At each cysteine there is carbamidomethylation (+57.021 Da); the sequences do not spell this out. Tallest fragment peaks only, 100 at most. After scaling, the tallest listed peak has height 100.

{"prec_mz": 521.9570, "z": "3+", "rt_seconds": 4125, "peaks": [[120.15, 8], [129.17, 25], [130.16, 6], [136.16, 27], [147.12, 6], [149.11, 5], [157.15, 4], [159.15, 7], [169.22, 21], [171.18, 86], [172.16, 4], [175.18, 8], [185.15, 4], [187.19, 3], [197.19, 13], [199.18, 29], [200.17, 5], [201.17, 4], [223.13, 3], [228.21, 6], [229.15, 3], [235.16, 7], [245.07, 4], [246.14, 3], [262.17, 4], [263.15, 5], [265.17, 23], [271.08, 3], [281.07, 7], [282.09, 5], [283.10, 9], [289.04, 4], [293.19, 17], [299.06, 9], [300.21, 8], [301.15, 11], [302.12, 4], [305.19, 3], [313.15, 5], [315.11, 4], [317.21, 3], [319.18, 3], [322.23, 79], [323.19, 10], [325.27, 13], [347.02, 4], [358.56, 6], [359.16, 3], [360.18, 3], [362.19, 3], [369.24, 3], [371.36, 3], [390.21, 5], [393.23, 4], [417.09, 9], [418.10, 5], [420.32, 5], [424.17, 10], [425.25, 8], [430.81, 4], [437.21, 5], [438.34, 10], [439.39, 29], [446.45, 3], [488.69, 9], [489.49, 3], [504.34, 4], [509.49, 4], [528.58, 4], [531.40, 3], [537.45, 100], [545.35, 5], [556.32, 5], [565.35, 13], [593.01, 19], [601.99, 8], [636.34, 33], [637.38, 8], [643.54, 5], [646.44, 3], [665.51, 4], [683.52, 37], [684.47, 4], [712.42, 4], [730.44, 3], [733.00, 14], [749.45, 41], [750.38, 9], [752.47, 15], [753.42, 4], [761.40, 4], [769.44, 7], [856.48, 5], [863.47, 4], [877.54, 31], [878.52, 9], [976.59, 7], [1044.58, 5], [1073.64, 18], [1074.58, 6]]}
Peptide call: VVYEPVKLAQDFR
Assignment confidence: 99%
Modified residues: none
Elemental formula: C73H114N18O20
Intensity explained: 61%
Backbone bonds with an ion: 12 of 12
Protein match: NADH-quinone oxidoreductase subunit C (nuoC, A0A7Y7QS22)
Stretches of unproven order: none
Ion assignments:
ion	m/z
y9²⁺	537.45
a2	171.18
y2	322.23
y6	749.45
y11²⁺	683.52
y5	636.34
y7	877.54
b2	199.18
y7²⁺	439.39
immonium Y	136.16
y10-H2O²⁺	593.01
y9	1073.64
y7³⁺	293.19
y12²⁺	733.00
y4	565.35
y4²⁺	283.10
y7 13C	878.52
y8²⁺	488.69
y6 13C	750.38
y1	175.18
y5 13C	637.38
y10²⁺	601.99
immonium F	120.15
y8	976.59
y9 13C	1074.58
y3	437.21
y1-H2O	157.15
y2-NH3	305.19
b3	362.19

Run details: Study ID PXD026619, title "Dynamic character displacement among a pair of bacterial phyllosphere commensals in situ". Organisms in this study: Rhizobium sp. Leaf68 and Sphingomonas sp. Leaf257. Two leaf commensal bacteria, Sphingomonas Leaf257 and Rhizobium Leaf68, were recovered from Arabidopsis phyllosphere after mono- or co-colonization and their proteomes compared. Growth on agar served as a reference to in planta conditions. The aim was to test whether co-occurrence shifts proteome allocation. The protease used was trypsin. These are HCD spectra acquired on Orbitrap Fusion. The fragment scans are low resolution (about ±0.5 m/z).